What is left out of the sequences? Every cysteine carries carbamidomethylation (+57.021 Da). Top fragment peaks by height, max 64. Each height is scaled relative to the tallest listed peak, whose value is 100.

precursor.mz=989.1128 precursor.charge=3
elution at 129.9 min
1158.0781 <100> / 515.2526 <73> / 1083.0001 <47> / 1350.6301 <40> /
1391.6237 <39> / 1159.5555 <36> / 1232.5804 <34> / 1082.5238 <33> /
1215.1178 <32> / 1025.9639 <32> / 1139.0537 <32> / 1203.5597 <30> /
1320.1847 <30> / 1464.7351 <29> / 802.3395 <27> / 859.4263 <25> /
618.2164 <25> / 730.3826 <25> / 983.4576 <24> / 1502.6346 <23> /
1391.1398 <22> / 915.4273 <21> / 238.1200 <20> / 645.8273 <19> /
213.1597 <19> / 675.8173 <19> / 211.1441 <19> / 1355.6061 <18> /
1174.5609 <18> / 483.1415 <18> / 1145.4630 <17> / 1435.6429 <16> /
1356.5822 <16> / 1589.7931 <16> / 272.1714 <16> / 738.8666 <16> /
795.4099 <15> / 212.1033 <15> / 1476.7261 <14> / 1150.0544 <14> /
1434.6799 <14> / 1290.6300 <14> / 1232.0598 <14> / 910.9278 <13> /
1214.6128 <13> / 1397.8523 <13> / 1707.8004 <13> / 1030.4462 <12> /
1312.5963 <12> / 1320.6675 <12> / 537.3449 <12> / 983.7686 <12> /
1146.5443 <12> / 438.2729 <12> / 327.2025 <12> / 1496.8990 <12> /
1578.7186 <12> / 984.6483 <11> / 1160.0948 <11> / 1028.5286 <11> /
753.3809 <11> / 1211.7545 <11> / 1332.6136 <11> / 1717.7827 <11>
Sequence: PSASCDALLDDIEDIFSQEESKPQDR
Confidence in the match: almost certain, 99%
Alternatives: none
Modified residues: only the fixed ones; Calculated monoisotopic mass: 2964.3295 Da; Backbone bonds with an ion: 17 of 25; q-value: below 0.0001; Protein: tRNA-t(6)A37 methylthiotransferase (Cdkal1, A0A8C2LWA2); Position in protein: 2-27; Species: Cricetulus griseus; Observed mass: 2964.317 Da; Order not fixed by the main ion series: P1-S2, S4-C5, S17-E19, S21-K22, P23-R26
Fragment annotation:
  238.1200 b3-H2O
  515.2526 y4
  618.2164 b6
  675.8173 y11++
  730.3826 y6
  802.3395 b8
  859.4263 y7
  910.9278 y15++
  915.4273 b9
  983.4576 prec-NH3+++
  1025.9639 y17++
  1030.4462 b10
  1082.5238 y18++
  1139.0537 y19++
  1145.4630 b11
  1174.5609 y20++
  1203.5597 y10
  1232.0598 y21++
  1332.6136 y11-H2O
  1350.6301 y11
  1355.6061 y23++
  1391.1398 y24++
  1502.6346 b14
  1578.7186 y13
  1707.8004 y14

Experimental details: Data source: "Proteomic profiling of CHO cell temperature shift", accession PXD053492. The biological source of the sample is Cricetulus griseus. Recorded for this sample: strain: CHO-K1 (monoclonal antibody producing); material: cells; medium: SFM-II; treatment: 37 °C (no shift). Protease for the digest: trypsin. Spectra were acquired by HCD fragmentation; the instrument was Orbitrap Eclipse.